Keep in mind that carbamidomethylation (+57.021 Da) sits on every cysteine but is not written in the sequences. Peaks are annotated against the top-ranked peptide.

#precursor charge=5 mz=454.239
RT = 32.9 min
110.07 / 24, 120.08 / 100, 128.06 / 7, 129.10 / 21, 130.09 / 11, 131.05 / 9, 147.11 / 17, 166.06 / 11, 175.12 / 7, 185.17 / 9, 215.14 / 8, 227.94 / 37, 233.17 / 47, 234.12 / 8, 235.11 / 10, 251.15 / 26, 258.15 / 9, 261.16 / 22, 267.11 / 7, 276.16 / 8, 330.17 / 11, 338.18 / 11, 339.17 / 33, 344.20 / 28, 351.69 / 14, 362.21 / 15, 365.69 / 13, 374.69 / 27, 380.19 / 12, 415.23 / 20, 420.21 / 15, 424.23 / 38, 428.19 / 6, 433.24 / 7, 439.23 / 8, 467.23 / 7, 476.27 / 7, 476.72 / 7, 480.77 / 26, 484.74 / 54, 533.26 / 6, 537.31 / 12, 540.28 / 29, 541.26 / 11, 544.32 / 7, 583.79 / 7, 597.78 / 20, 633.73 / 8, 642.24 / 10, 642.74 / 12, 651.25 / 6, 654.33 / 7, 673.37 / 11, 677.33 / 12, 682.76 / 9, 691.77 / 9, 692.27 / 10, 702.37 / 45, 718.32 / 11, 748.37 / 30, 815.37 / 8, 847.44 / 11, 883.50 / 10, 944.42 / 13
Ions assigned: 175.12 y1 +R | 439.23 y3 +YT | 540.28 y4 +T | 677.33 y5 +H | 339.17 y5(2+) | 748.37 y6 +A | 374.69 y6(2+) | 847.44 y7 +V | 424.23 y7(2+) | 480.77 y8(2+) +L | 537.31 y9(2+) +L | 251.15 b2 +IH | 380.19 b3 +E | 420.21 b7(2+) | 484.74 b8(2+) +E | 533.26 b9(2+) +P | 597.78 b10(2+) +E | 654.33 b11(2+) +L | 330.17 y5-H2O(2+) | 365.69 y6-H2O(2+) | 338.18 b6-NH3(2+) | 267.11 internal-HE | 110.07 imm(H)
Leading candidate: IHEVGRM[Oxidation]EPELLVAHTYTR
Conf.: 0.99
Explained intensity: 41% | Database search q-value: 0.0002 | Measured neutral mass: 2266.159 Da

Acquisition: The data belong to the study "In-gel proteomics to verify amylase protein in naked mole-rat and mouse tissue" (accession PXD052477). The study's record names Mus musculus and Heterocephalus glaber. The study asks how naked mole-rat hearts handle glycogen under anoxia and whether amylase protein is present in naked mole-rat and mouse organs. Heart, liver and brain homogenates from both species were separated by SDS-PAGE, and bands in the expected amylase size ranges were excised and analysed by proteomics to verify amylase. Recorded for this sample: extract: in-gel tryptic digest. Digestion was done with trypsin. Instrument: Orbitrap Exploris 480; fragmentation: HCD.